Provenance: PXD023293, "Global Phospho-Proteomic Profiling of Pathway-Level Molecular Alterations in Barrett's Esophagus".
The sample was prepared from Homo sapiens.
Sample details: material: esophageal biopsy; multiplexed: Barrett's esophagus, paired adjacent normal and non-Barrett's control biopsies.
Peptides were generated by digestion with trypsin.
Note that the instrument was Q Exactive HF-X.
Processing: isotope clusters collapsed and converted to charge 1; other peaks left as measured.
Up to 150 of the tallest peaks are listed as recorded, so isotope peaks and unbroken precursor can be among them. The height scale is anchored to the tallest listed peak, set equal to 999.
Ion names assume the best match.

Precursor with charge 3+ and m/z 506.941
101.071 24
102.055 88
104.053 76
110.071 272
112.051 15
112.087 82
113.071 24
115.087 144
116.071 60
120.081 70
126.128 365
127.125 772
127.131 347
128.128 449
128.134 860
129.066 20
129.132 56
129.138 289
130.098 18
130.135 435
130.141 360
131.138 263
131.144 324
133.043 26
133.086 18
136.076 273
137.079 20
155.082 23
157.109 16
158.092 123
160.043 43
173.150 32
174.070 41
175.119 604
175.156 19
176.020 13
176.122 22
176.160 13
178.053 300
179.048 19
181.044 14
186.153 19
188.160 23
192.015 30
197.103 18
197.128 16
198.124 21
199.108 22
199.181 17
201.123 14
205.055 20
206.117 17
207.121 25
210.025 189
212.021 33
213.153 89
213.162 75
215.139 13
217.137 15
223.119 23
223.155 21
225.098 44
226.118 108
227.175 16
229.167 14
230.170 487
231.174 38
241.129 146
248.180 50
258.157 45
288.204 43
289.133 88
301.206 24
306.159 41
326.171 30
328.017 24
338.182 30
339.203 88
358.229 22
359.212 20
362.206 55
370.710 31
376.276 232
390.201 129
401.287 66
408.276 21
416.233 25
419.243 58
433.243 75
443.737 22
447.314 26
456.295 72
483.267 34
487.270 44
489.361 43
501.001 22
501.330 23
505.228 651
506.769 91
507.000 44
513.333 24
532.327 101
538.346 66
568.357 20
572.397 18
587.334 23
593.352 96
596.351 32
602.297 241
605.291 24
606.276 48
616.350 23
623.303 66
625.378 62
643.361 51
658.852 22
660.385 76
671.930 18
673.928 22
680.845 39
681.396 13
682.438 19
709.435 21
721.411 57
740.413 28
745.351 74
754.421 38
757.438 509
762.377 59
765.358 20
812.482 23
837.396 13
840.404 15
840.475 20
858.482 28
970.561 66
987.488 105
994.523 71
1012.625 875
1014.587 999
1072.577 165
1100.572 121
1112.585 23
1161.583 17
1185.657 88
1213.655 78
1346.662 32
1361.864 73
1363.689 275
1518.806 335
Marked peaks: y1 +R (175.119) | y2 +M (306.159) | y3 +L (419.243) | y4 +L (532.327) | y5 +Q (660.385) | y6 +P (757.438) | y8 +TR (1014.587) | b1 +[TMT6plex]-C[Carbamidomethyl] (390.201) | b2 +D (505.228) | b3 +T (606.276) | b4 +R (762.377) | b6 +PQ (987.488) | b7 +L (1100.572) | b8 +L (1213.655) | y1-H2O (157.109) | y1-NH3 (158.092) | y2-NH3 (289.133) | y4-NH3 2+ (258.157) | y5-NH3 (643.361) | y6-NH3 (740.413) | y6-NH3 2+ (370.710) | y9-NH3 (1112.585) | b4-NH3 (745.351) | a1 (362.206) | a7 (1072.577) | a8 (1185.657) | parent (1518.806) | int. PQL (339.203) | int. TRPQ (483.267) | imm(Q) (101.071) | imm(M) (104.053) | imm(R-NH3) (112.087) | imm(C(cam)) (133.043) | whole tag (230.170) | tag reporter (126.128) | tag reporter (127.125) | tag reporter (127.131) | tag reporter (128.128) | tag reporter (128.134) | tag reporter (129.132) | tag reporter (129.138) | tag reporter (130.135) | tag reporter (130.141) | tag reporter (131.138) | tag reporter (131.144) | y1 iso1 (176.122) | whole tag iso1 (231.174)
Peptide: [TMT6plex]-C[Carbamidomethyl]DTRPQLLMR
Confidence: 99%
Mods: a TMT 6/10/11-plex tag on the N-terminus and carbamidomethylation on C1
Share of listed intensity explained: 62%
Taxon: Homo sapiens
Stretches of unproven order: none